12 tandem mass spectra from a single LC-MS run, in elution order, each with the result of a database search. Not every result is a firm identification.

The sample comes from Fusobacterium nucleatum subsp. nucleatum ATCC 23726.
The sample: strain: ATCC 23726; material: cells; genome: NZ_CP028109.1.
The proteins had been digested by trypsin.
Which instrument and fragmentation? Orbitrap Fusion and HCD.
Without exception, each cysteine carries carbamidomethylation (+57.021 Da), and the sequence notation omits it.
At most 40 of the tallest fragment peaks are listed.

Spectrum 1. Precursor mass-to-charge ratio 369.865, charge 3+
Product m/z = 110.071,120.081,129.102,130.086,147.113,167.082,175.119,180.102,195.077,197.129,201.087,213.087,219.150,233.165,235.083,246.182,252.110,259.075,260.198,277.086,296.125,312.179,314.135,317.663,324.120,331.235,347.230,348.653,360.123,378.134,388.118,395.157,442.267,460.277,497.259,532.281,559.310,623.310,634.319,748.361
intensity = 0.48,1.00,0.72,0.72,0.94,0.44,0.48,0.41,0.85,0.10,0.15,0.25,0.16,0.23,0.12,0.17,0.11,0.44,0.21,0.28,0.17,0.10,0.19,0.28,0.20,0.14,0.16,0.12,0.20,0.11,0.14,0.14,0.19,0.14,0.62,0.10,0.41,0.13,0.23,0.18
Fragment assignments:
- Imm-F, 120.081
- y4, 497.259
- Imm-H, 110.071
- y1, 175.119
- y5^2, 317.663
- y5, 634.319
- y6, 748.361
- a2, 219.150
- y2, 312.179
Leading candidate: VFLNHGQHR
Match confidence: firm, 99%
Chemical formula: C49H74N18O12

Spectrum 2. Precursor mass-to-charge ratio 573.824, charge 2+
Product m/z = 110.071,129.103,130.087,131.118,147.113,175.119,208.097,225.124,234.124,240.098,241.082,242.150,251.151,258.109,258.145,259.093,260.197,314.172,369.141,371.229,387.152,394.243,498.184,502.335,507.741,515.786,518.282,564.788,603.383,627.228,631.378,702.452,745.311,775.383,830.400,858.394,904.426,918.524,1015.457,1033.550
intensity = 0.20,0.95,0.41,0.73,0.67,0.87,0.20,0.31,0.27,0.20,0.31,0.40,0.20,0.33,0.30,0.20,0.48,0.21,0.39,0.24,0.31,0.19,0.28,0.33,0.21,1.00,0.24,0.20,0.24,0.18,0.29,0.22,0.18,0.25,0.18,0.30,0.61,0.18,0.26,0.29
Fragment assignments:
- y1-H2O, 129.103
- y1, 147.113
- y1-NH3, 130.087
- y4, 502.335
- y9, 1033.550
- y5, 603.383
- y6, 702.452
- y8, 918.524
Leading candidate: LN[Deamidated]SEVTNIKK
Match confidence: firm, 98%
Chemical formula: C49H87N13O18

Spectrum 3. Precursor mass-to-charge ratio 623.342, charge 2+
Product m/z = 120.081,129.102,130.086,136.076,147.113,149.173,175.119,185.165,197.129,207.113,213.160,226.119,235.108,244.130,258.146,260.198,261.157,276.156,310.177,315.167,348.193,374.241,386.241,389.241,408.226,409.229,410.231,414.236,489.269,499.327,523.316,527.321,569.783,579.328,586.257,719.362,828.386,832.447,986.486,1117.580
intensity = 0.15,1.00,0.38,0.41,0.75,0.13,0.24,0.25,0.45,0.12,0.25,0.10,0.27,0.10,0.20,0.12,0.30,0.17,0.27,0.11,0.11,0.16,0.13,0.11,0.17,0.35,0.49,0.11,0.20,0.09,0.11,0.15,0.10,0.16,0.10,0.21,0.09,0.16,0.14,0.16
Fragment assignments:
- y1-H2O, 129.102
- y1, 147.113
- y1-NH3, 130.086
- y6, 719.362
- y4, 489.269
- y10, 1117.580
- y3, 374.241
- y7, 832.447
- b5, 527.321
- b9, 986.486
- a4, 386.241
- y2, 260.198
- b4, 414.236
- b3, 315.167
- a5, 499.327
Leading candidate: KGEVITEN[Deamidated]NIK
Match confidence: good, 90%
Lower-ranked matches: KGEVITENN[Deamidated]IK [speculative, 10%]
Chemical formula: C53H92N14O20

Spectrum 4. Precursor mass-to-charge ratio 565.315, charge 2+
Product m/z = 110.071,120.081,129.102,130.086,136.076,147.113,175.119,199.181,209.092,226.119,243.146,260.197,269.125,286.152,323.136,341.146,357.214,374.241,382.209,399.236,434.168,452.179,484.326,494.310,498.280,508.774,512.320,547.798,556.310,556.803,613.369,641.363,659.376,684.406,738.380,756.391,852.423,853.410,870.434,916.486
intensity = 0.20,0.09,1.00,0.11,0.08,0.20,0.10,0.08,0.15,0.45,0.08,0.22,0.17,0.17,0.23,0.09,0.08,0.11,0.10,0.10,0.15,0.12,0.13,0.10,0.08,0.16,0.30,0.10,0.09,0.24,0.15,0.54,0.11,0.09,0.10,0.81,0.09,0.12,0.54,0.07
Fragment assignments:
- b6, 756.391
- b5, 641.363
- b7, 870.434
- b4, 512.320
- precursor-NH3^2, 556.803
- y2, 260.197
- b2-NH3, 269.125
- b2, 286.152
- a5, 613.369
- a4, 484.326
- b7-NH3, 853.410
- y3, 374.241
- b4-H2O, 494.310
- b3, 399.236
- b3-NH3, 382.209
- b6-H2O, 738.380
- precursor-H2O^2, 556.310
- b7-H2O, 852.423
- y3-NH3, 357.214
- internal NK, 243.146
Leading candidate: ERLLEN[Deamidated]NKI
Match confidence: firm, 99%
Chemical formula: C48H84N14O17

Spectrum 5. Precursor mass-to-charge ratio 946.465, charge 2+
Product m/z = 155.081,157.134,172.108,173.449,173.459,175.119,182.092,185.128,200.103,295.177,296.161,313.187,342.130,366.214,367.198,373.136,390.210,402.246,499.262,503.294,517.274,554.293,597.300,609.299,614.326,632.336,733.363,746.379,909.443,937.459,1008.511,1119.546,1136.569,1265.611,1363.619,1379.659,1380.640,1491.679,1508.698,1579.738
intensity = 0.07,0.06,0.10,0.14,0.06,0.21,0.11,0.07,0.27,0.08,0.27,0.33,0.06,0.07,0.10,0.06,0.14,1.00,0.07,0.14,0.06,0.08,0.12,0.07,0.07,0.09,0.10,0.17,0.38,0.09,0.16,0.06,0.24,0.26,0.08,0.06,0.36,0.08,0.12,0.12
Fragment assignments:
- y7, 909.443
- y11, 1380.640
- b3, 313.187
- b2, 200.103
- b3-NH3, 296.161
- y10, 1265.611
- y9, 1136.569
- y1, 175.119
- y6, 746.379
- y8, 1008.511
- y4, 503.294
- y3, 390.210
- y13, 1579.738
- y12, 1508.698
- b2-H2O, 182.092
- a2, 172.108
- b4-NH3, 367.198
- y5, 632.336
- precursor-H2O^2, 937.459
- b3-H2O, 295.177
- y11-NH3, 1363.619
- y12-NH3, 1491.679
- y5-H2O, 614.326
- internal AL, 185.128
- b4-H2O, 366.214
- b6-H2O, 609.299
- internal AL-CO, 157.134
- y9-NH3, 1119.546
- internal QN[Deamidated]E, 373.136
Leading candidate: QALAQN[Deamidated]EQVYNELSQR
Match confidence: firm, 99%
Chemical formula: C79H126N24O30

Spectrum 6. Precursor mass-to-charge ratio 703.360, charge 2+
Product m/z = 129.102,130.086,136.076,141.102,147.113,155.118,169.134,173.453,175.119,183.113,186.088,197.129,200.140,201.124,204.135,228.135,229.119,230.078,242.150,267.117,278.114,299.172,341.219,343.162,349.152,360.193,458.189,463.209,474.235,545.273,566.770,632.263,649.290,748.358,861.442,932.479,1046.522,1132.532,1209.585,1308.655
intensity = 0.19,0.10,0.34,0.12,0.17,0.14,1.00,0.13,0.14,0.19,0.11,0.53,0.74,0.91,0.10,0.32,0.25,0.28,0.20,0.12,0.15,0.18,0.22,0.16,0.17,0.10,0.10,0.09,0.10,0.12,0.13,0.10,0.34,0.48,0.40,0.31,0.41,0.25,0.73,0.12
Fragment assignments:
- a2, 169.134
- y9, 1209.585
- b2, 197.129
- y5, 748.358
- y8, 1046.522
- y6, 861.442
- Imm-Y, 136.076
- y4, 649.290
- y7, 932.479
- internal NAI, 299.172
- internal YNA, 349.152
- internal YN, 278.114
- y1, 175.119
- b5, 545.273
- y10, 1308.655
- internal NA, 186.088
- b4, 474.235
- y4-NH3, 632.263
- b3, 360.193
- y3, 463.209
Leading candidate: PVYNAIVWQCR
Match confidence: firm, 99%
Chemical formula: C64H96N18O16S

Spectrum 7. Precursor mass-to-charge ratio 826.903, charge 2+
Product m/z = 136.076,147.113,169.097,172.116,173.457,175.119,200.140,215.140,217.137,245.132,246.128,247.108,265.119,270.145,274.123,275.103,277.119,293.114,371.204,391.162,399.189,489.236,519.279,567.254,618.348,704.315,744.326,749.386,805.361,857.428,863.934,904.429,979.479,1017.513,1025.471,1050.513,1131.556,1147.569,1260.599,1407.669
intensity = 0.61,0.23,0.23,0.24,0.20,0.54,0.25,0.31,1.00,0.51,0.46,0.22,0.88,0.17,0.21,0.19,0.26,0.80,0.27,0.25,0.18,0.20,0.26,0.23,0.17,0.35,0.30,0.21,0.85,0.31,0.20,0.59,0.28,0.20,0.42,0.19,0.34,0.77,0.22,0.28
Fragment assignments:
- a2, 217.137
- y6, 805.361
- Imm-Y, 136.076
- y7, 904.429
- y1, 175.119
- b2, 245.132
- y5, 704.315
- y9, 1131.556
- y11, 1407.669
- internal FEN, 391.162
- y4, 567.254
- y10, 1260.599
- y8, 1017.513
Leading candidate: MIFENLVTHYNDR via the M+1 peak
Match confidence: firm, 99%
Chemical formula: C73H110N20O22S

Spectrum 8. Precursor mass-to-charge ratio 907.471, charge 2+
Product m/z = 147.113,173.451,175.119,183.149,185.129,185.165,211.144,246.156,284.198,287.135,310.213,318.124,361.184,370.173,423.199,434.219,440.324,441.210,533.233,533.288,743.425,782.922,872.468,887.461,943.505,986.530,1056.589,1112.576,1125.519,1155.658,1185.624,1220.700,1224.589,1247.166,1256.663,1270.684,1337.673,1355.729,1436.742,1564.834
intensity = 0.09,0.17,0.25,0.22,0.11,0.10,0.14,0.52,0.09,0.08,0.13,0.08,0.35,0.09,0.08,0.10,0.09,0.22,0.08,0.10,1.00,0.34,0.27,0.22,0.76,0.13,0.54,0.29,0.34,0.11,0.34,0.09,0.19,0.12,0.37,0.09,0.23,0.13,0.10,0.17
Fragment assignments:
- y2, 246.156
- y14, 1256.663
- y3, 361.184
- y13, 1185.624
- y1, 175.119
- y9, 887.461
- b6-H2O, 441.210
- y15, 1355.729
- y10, 986.530
- b18-NH3, 1436.742
- internal LLG, 284.198
- b5-H2O, 370.173
- internal ATGG, 287.135
- y5, 533.233
Leading candidate: TATGGAVAGAAVGALLGN[Deamidated]DAR
Match confidence: good, 90%
Chemical formula: C75H128N24O28

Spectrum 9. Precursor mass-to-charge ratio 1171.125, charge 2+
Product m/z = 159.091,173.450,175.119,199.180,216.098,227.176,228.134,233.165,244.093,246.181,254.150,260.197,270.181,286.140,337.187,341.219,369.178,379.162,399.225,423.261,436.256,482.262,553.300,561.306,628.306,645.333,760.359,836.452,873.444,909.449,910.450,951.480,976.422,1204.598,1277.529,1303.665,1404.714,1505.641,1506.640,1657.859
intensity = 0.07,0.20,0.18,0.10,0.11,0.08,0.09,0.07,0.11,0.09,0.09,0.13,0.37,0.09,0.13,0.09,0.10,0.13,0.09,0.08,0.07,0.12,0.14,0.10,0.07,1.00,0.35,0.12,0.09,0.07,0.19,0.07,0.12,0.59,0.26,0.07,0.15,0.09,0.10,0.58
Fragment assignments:
- y5, 645.333
- y10, 1204.598
- y15, 1657.859
- b3, 270.181
- y6, 760.359
- y1, 175.119
- y12, 1404.714
- internal QD, 244.093
- internal QD-CO, 216.098
- internal LI-CO, 199.180
- internal NL, 228.134
- internal PGV, 254.150
- y7, 873.444
- internal LI, 227.176
- y5-NH3, 628.306
- y11, 1303.665
Leading candidate: GVLIATEPGVTVPYALN[Deamidated]NLQDR
Match confidence: good, 90%
Chemical formula: C104H169N27O34

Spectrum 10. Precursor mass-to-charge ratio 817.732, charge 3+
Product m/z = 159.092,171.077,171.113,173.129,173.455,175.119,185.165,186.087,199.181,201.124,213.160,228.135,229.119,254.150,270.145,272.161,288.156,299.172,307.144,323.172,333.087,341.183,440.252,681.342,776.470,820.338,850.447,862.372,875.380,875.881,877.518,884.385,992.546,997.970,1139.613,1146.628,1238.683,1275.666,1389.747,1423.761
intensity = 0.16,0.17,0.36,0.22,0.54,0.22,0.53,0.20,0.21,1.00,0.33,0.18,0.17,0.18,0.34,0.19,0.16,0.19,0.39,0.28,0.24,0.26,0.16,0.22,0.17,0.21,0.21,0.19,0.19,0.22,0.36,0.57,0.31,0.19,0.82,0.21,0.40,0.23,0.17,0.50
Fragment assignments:
- y16^2, 884.385
- y2, 307.144
- b2, 171.113
- internal TSV-H2O, 270.145
- b4-H2O, 341.183
- y16-H2O^2 M+1, 875.881
- y6, 681.342
- y16-H2O^2, 875.380
- b3, 272.161
- b3-H2O, 254.150
- b5-H2O, 440.252
- internal TSV, 288.156
Leading candidate: GLTSVIIPSTVESIGYDAFGVCK plus a calcium ion in place of two protons (+37.947 Da), site not determined
Match confidence: tentative, 40%

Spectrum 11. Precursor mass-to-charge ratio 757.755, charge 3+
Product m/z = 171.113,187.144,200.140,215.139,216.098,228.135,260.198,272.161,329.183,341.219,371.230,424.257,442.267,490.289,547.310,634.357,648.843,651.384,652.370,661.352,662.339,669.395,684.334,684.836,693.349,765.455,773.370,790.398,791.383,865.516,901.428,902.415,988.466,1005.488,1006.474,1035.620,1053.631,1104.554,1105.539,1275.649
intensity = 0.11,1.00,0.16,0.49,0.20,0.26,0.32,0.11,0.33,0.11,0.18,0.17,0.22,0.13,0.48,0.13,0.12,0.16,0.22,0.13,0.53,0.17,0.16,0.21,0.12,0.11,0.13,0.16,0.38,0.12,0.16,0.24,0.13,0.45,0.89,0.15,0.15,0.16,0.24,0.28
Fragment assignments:
- a2, 187.144
- y9, 1006.474
- y6, 662.339
- b2, 215.139
- y5, 547.310
- y7, 791.383
- b3, 329.183
- y2, 260.198
- y12, 1275.649
- internal LN, 228.135
- y8-NH3, 902.415
- y10, 1105.539
- b7-NH3, 652.370
- b4, 442.267
- internal SQ, 216.098
- y3-H2O, 371.230
- b7, 669.395
- b4-H2O, 424.257
- y8-H2O, 901.428
- internal LN-CO, 200.140
- b7-H2O, 651.384
- b11-H2O, 1035.620
- b11, 1053.631
- y9-H2O, 988.466
- y4, 490.289
- y7-H2O, 773.370
- b9-H2O, 865.516
- internal TLG, 272.161
- b8-NH3, 765.455
- internal LNL, 341.219
- internal LG, 171.113
Leading candidate: TLNLGGILTLGLVSQEN[Deamidated]GTELK
Match confidence: firm, 98%
Chemical formula: C99H171N25O35

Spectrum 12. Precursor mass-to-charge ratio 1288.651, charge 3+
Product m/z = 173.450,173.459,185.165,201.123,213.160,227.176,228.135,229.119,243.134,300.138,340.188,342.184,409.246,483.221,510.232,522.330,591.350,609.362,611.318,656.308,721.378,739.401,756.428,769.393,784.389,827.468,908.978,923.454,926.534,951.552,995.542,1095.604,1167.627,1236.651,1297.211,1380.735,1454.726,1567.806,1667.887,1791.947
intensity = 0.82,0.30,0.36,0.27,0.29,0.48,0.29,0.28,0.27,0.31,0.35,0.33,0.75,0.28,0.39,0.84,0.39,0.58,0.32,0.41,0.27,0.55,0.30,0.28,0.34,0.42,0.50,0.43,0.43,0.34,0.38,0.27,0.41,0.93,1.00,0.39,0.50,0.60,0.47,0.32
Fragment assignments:
- y24^2, 1297.211
- y6, 739.401
- y15, 1667.887
- y10, 1167.627
- y12, 1380.735
- y8, 951.552
Leading candidate: DSM[Oxidation]SGTFNDISVPPTLISFAVSTVNVTDVISTEFKK via the M+1 peak
Match confidence: tentative, 55%